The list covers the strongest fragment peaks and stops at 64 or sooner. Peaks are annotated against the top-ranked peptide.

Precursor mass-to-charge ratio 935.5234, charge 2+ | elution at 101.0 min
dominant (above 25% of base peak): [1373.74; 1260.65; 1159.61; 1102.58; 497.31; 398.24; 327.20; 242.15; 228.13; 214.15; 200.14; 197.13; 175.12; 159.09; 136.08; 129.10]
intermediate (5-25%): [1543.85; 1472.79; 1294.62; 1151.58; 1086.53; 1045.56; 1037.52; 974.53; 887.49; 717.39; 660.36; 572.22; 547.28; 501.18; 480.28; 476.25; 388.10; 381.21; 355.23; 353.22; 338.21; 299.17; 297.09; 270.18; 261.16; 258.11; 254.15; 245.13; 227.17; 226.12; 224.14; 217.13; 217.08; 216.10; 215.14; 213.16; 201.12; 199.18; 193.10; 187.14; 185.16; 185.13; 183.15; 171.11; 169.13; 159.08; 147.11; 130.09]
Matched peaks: y1 +R 175.12, y4 +TAE 476.25, y5 +A 547.28, y6 +L 660.36, y7 +G 717.39, y9 +GL 887.49, y10 +S 974.53, y11 +A 1045.56, y12 +G 1102.58, y13 +G 1159.61, y14 +T 1260.65, y15 +I 1373.74, y17 +AV 1543.85, b2 +(cam)-GL 228.13, b3 +V 327.20, b4 +A 398.24, b5 +V 497.31, a2 200.14, internal TG 159.08, internal VA 171.11, internal LA 185.13, internal LV-CO 185.16, internal IT-CO 187.14, internal IT-H2O 197.13, internal LV 213.16, internal IT 215.14, internal TGG 216.10, internal GLA 242.15, internal VAV 270.18, internal LGLA 355.23
Candidates:
  (cam)-GLVAVITGGASGLGLATAER, moderate, 70%

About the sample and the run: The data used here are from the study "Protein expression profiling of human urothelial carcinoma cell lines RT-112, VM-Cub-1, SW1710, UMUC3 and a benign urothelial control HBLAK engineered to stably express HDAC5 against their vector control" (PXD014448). Origin (species): Homo sapiens. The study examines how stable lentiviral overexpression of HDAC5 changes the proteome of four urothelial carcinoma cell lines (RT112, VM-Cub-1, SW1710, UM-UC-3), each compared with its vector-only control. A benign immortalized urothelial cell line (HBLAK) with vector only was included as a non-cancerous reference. Sample conditions: strain: UM-UC-3; material: cultured cells; genotype: HDAC5 overexpression (lentiviral); health: urothelial carcinoma; medium: DMEM GlutaMAX with 10% fetal calf serum. Protease for the digest: trypsin. The spectra come from Q Exactive, and fragmentation was by HCD.